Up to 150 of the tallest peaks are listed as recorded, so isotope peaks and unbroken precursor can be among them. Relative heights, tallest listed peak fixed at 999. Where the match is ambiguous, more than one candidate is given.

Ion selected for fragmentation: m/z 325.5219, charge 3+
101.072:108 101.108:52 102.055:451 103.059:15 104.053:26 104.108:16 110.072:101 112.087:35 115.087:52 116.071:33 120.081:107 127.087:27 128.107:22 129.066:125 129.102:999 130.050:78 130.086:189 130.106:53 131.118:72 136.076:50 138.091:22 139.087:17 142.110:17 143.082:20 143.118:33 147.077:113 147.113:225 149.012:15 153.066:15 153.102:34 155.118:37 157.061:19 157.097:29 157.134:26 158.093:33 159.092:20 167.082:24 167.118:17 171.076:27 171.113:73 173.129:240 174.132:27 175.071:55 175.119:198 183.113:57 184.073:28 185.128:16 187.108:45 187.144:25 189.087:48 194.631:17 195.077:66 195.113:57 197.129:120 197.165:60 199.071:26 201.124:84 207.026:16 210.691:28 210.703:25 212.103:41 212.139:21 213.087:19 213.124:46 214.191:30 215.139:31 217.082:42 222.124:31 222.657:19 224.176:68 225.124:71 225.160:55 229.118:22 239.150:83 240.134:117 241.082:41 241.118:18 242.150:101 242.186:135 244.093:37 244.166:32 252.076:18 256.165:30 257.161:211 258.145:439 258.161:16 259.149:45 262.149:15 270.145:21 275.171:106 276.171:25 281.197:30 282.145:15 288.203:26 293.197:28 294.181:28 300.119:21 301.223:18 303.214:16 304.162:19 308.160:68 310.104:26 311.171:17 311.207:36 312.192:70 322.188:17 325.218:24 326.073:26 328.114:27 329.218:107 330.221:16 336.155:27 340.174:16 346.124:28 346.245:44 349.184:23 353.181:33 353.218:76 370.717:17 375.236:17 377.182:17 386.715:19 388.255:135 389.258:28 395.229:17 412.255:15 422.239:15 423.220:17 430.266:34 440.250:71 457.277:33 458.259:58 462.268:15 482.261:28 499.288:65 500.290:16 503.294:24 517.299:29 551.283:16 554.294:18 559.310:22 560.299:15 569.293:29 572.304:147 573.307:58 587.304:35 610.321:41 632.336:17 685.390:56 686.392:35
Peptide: KLSEELQK
Conf.: fairly high, 90%
Monoisotopic mass: 973.5444 Da
Intensity explained: 47%
Bond coverage: 6 of 7
Neutral mass: 973.544 Da
Peak identities:
Imm-Q	101.072
a(1)	101.108
Imm-E	102.055
Imm-E M+1	103.059
y(1)-18	129.102
y(1)-17	130.086
y(1)-18 M+1	130.106
y(2)(2+)	138.091
y(1)	147.113
y(3)(2+)	194.631
a(2)	214.191
b(2)-18	224.176
b(2)-17	225.160
b(2)	242.186
y(2)-18	257.161
y(2)-17	258.145
y(2)-17 M+1	259.149
y(2)	275.171
a(3)	301.223
b(3)-18	311.207
b(3)-17	312.192
int(SEE-18)	328.114
b(3)	329.218
b(3) M+1	330.221
int(SEE)	346.124
y(3)	388.255
y(3) M+1	389.258
a(4)	430.266
b(4)-18	440.250
b(4)	458.259
y(4)-18	499.288
y(4)-18 M+1	500.290
y(4)	517.299
a(5)	559.310
b(5)-18	569.293
b(5)	587.304

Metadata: Sampled organism(s): Macrostomum lignano. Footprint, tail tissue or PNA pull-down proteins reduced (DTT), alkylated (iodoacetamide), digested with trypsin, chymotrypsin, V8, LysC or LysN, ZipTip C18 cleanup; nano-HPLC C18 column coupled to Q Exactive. Digested with trypsin. MS instrument: Q Exactive | fragmentation: HCD.